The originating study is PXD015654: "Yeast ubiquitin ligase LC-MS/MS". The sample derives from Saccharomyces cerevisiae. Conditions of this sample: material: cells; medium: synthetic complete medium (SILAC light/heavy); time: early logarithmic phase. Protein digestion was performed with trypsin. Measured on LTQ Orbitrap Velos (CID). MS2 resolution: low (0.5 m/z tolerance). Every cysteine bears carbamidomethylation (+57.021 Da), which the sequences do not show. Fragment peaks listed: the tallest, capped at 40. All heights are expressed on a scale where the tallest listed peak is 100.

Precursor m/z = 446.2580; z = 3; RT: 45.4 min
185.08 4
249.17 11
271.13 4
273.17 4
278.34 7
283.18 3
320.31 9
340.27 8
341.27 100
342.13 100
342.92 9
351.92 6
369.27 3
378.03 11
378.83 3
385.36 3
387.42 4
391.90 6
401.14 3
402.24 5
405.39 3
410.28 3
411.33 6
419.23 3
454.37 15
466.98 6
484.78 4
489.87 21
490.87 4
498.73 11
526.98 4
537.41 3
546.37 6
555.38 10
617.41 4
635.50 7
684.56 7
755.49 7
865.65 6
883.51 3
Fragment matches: y3 +TER(+6) 411.33 | y5 +GS 555.38 | y5++ 278.34 | y8 +SIQ 883.51 | y9++ +I 498.73 | b3 +LLN 341.27 | b4 +I 454.37 | b7++ +SIQ 391.90 | y5-H2O 537.41 | y9-H2O++ 489.87
Best candidate: LLNISIQGSTER(+6), very likely, 95%
PTMs: a heavy SILAC label on R12; Formula: C50[13C]6H99N17O20; Cleavages seen: 4 of 11; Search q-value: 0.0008; From protein: Glucose transport transcription regulator RGT1 (RGT1, P32862); Organism: Saccharomyces cerevisiae